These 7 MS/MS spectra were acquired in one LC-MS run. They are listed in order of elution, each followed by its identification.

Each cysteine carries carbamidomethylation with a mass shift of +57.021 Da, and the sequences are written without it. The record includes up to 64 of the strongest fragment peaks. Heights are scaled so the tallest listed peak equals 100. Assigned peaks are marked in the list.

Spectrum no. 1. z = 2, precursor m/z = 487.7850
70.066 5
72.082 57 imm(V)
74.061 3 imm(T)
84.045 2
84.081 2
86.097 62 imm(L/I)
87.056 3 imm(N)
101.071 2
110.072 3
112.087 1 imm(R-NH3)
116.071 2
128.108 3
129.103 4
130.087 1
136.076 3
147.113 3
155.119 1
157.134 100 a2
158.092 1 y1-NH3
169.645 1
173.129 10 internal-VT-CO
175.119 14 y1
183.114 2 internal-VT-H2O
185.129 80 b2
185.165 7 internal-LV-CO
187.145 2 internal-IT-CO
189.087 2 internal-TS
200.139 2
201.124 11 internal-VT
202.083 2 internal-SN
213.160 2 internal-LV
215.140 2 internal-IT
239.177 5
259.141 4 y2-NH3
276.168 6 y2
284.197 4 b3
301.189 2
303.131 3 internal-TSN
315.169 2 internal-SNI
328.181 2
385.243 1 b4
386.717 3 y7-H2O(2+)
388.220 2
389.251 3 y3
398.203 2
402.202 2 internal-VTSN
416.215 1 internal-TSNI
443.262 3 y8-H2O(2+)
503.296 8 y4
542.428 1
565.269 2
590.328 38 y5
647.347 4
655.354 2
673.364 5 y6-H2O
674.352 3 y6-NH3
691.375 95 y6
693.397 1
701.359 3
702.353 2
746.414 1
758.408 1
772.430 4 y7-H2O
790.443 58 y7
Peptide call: ALVTSNITR
Reliability: almost certain
Competing matches: none

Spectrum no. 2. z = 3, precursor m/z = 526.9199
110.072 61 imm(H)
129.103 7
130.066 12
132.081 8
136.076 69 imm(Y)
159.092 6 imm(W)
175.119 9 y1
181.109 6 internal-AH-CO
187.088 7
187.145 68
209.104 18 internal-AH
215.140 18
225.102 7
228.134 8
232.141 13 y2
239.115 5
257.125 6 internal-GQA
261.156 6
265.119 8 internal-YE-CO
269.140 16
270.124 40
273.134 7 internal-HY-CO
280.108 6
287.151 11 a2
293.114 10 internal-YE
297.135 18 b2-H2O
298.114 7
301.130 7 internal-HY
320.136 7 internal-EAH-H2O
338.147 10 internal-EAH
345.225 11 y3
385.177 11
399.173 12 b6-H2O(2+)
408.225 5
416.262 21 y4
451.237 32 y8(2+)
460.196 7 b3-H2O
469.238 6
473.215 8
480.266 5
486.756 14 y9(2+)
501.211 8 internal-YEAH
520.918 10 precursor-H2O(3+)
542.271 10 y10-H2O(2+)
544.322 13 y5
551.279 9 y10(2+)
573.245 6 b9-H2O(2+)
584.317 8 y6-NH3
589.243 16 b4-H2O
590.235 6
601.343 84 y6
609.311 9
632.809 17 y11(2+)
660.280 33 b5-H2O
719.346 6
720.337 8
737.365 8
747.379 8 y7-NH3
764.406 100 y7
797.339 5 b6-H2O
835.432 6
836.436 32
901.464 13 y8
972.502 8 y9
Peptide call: QWYEAHYGQAIGR
Reliability: almost certain
Competing matches: none

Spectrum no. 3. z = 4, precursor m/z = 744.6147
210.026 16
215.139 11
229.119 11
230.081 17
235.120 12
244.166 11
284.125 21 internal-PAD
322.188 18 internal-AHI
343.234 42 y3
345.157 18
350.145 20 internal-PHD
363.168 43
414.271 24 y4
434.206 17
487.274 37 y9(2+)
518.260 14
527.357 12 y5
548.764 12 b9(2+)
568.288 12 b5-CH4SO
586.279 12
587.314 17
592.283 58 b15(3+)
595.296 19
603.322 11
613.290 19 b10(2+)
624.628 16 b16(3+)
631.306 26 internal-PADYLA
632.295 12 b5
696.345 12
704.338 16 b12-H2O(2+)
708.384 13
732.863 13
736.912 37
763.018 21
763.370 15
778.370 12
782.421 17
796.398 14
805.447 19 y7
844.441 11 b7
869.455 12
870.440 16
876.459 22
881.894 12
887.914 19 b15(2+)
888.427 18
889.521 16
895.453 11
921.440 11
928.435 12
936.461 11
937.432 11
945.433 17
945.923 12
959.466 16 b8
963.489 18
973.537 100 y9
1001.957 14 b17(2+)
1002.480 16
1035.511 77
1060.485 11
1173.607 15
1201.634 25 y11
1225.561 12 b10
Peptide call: YM(+15.99)AHILVDHEISPHDPMPADYLAPVK
Reliability: highly likely
Competing matches: none

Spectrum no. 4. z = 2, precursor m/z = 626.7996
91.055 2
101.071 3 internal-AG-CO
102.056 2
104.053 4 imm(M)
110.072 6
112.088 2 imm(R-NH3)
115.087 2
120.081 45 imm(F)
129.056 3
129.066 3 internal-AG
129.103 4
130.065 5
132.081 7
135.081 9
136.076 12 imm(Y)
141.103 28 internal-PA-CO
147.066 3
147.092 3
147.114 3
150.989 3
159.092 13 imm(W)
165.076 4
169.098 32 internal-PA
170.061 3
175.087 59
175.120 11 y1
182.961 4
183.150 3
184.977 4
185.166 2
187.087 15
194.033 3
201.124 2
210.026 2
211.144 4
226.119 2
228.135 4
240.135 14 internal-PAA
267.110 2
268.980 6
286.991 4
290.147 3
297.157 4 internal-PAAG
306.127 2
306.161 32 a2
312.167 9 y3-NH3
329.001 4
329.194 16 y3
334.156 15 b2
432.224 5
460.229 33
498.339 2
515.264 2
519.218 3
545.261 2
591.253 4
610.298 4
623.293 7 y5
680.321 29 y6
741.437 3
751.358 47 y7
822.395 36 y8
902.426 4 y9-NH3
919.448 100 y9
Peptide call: FWPAAGYMPGR
Reliability: almost certain
Competing matches: none

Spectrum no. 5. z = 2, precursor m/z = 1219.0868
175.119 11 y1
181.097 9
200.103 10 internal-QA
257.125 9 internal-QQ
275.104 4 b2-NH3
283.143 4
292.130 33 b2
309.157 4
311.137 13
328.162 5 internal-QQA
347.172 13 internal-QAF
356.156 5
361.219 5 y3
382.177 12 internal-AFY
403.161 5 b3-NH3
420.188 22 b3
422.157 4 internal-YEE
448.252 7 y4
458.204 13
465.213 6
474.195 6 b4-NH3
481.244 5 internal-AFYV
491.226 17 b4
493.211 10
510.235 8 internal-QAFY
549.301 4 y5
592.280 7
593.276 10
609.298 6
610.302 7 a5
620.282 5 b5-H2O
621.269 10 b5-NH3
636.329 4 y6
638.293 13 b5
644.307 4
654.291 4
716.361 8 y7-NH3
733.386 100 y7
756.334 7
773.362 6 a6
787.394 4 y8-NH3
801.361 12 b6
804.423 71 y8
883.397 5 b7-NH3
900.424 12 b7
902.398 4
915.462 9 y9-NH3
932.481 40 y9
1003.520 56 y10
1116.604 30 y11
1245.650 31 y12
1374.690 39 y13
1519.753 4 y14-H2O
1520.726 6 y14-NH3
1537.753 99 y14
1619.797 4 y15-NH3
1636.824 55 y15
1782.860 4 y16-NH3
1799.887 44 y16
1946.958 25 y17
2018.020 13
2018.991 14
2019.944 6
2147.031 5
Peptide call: YQQAFYVYEELAQAPSTSSVR
Reliability: almost certain
Competing matches: none

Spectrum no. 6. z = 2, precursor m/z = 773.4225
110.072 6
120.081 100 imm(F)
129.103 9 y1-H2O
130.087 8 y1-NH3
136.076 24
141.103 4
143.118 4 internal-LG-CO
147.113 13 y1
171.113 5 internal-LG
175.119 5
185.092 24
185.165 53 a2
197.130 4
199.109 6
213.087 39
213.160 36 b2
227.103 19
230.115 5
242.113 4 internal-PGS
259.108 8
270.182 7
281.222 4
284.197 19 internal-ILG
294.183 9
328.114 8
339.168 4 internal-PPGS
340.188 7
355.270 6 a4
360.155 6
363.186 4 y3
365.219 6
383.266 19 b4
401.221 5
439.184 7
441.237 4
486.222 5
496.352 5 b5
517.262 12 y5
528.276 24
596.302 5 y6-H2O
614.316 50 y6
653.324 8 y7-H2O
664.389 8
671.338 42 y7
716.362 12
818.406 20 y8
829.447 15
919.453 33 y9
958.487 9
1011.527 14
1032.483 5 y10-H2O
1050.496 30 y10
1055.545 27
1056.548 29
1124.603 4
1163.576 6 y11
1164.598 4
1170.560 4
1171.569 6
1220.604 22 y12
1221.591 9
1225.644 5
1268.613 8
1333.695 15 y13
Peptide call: VILGLMTFGPPGSEK
Reliability: almost certain
Competing matches: none

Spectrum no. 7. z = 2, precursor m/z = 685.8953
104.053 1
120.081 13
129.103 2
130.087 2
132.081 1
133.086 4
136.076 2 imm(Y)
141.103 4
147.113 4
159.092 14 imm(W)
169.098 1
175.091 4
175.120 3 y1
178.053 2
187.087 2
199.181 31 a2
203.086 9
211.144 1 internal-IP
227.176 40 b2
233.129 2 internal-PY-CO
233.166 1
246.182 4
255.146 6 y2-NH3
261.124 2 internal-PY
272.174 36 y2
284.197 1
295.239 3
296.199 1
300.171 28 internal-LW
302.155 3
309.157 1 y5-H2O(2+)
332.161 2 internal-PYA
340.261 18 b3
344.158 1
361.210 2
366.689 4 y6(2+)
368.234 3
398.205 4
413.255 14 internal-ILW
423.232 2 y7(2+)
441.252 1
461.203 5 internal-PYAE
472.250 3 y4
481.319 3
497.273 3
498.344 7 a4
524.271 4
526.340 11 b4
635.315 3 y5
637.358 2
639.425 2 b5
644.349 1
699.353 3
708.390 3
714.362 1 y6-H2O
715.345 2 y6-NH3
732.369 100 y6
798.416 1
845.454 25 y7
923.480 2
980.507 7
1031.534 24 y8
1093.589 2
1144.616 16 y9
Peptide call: LILWIPYAEPR
Reliability: almost certain
Competing matches: none

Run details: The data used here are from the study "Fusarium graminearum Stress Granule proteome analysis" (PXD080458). Sample source (organism): Fusarium graminearum. Conditions of this sample: extract: stress granule-enriched fraction. The digest was prepared with trypsin. MS used: Q Exactive.